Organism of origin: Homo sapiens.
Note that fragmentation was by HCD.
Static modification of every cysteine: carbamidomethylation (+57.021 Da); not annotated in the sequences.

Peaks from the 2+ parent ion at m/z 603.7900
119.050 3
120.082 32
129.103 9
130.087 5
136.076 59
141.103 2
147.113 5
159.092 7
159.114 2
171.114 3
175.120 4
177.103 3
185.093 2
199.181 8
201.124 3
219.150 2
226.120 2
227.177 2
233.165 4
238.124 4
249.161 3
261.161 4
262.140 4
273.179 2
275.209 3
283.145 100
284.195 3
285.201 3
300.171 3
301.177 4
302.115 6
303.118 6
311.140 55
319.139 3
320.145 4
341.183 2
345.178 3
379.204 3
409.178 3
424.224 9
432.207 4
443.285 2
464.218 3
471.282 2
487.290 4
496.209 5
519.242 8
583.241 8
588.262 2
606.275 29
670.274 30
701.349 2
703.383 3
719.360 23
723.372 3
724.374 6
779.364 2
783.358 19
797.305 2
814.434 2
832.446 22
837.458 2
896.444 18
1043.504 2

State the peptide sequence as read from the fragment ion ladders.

For precursor m/z 603.7900 and charge 2+: neutral mass 1205.565 Da.

Start at 19.018 (water plus a proton) and follow the y series from the C-terminus:
y1 147.113: +128.095 = K
y2 262.140: +115.027 = D
y3 409.178: +147.038 = M(+15.99)
y4 496.209: +87.031 = S
y5 583.241: +87.032 = S
y6 670.274: +87.033 = S
y7 783.358: +113.084 = L/I
y8 896.444: +113.086 = L/I
y9 1043.504: +147.060 = F
Gap from the last y ion to MH+: 163.07 = Y

Here is the b series, read from the N-terminus and starting from a proton (1.007):
b2 311.140: +310.133 = a mass that would fit F + Y
b3 424.224: +113.084 = L/I

The peptide YFLLSSSM[Oxidation]DK is the match, with a theoretical mass of 1205.564 Da. Note that the steps do not separate L from I.

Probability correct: 99%
Identified fragments: 147.113: y1; 262.140: y2; 409.178: y3; 496.209: y4; 583.241: y5; 670.274: y6; 783.358: y7; 896.444: y8; 1043.504: y9; 311.140: b2; 424.224: b3; 129.103: y1-H2O; 130.087: y1-NH3; 345.178: y3-CH4SO; 432.207: y4-CH4SO; 519.242: y5-CH4SO; 606.275: y6-CH4SO; 719.360: y7-CH4SO; 832.446: y8-CH4SO; 283.145: a2; 199.181: internal LL-CO; 201.124: internal LS; 227.177: internal LL; 233.165: internal FL-CO; 261.161: internal FL; 120.082: imm(F); 136.076: imm(Y)